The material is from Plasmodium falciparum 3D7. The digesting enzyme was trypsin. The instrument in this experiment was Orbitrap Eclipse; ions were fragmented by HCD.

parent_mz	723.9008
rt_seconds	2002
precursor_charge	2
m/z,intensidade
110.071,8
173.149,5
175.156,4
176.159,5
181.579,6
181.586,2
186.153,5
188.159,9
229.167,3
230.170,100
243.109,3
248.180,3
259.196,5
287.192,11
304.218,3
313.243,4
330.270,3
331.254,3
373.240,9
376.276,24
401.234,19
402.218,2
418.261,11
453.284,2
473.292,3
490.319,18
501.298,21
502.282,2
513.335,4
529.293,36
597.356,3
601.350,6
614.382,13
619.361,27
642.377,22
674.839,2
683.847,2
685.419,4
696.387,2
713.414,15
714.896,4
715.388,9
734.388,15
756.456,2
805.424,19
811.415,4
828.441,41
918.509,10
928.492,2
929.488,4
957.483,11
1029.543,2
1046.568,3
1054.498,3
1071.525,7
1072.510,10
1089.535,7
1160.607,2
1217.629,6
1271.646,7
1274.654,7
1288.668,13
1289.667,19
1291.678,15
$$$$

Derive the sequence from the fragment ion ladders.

Converting the precursor at m/z 723.9008 (2+) to neutral mass gives 1445.787 Da.

y ions: C-terminus first, starting mass water plus a proton (19.018):
y1 376.276: +357.258 = K(+229.16)
y2 490.319: +114.043 = N
y3 619.361: +129.042 = E
y4 734.388: +115.027 = D
y5 805.424: +71.036 = A
y6 918.509: +113.085 = L/I
y7 1046.568: +128.059 = Q
y8 1160.607: +114.039 = N
From the last y ion up to MH+: 286.19 = G with the terminal +229.16

b series, N-terminal end first, starting from the mass of a proton (1.007):
b1 287.192: +286.185 = G with the terminal +229.16
b2 401.234: +114.042 = N
b3 529.293: +128.059 = Q
b4 642.377: +113.084 = L/I
b5 713.414: +71.037 = A
b6 828.441: +115.027 = D
b7 957.483: +129.042 = E
b8 1071.525: +114.042 = N
Beyond the last b ion, up to the whole peptide (MH+, less water): 357.26 = K(+229.16)

So the match is (tmt)-GNQLADENK(tmt), and its mass works out to 1445.788 Da. Telling L from I takes more than these masses.

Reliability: secure
Peak annotations: [(230.170, "whole tag"), (243.109, "internal-NQ"), (259.196, "a1"), (287.192, "b1"), (373.240, "a2"), (376.276, "y1"), (401.234, "b2"), (473.292, "y2-NH3"), (490.319, "y2"), (501.298, "a3"), (529.293, "b3"), (601.350, "y3-H2O"), (614.382, "a4"), (619.361, "y3"), (642.377, "b4"), (685.419, "a5"), (696.387, "b5-NH3"), (713.414, "b5"), (714.896, "precursor-H2O 2+"), (715.388, "precursor-NH3 2+"), (734.388, "y4"), (805.424, "y5"), (811.415, "b6-NH3"), (828.441, "b6"), (918.509, "y6"), (929.488, "a7"), (957.483, "b7"), (1029.543, "y7-NH3"), (1046.568, "y7"), (1054.498, "b8-NH3"), (1071.525, "b8"), (1160.607, "y8")]